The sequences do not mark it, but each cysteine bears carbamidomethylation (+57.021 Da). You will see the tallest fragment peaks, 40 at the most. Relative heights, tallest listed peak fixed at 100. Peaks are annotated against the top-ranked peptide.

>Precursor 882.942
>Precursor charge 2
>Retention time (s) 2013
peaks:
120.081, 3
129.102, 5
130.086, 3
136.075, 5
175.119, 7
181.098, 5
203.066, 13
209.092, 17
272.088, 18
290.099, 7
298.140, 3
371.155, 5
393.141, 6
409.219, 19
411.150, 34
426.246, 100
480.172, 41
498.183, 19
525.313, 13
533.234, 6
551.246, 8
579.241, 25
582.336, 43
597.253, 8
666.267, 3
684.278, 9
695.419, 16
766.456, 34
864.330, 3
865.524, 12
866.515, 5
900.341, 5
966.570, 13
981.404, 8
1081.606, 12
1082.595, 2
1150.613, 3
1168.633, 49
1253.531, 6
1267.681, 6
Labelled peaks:
175.12 y1 +R
426.25 y4 +PGP
525.31 y5 +V
582.34 y6 +G
695.42 y7 +L
766.46 y8 +A
865.52 y9 +V
966.57 y10 +T
1081.61 y11 +D
1168.63 y12 +S
209.09 b2 +[-17.0265]-QP
411.15 b4 +SD
498.18 b5 +S
597.25 b6 +V
684.28 b7 +S
409.22 y4-NH3
1150.61 y12-H2O
393.14 b4-H2O
480.17 b5-H2O
579.24 b6-H2O
666.27 b7-H2O
181.10 a2
203.07 int. SD
272.09 int. SDS-H2O
290.10 int. SDS
Candidate peptides:
1. [-17.0265]-QPSDSVSDTVALGVPGPR - 99%
Molecular formula: C75H121N21O28
Monoisotopic mass: 1763.8690 Da
Explained intensity: 88%
Bond coverage: 13 of 17
From protein: Phosphofurin acidic cluster sorting protein 2 (PACS2, Q86VP3)
Position in protein: 364-381

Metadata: The sample analysed here came from Homo sapiens. Recorded for this sample: run type: fraction series; material: post-mortem brain tissue; clinical group: dementia; fraction: ERLIC fraction 15. The enzyme used for digestion was trypsin. Frag. method: HCD.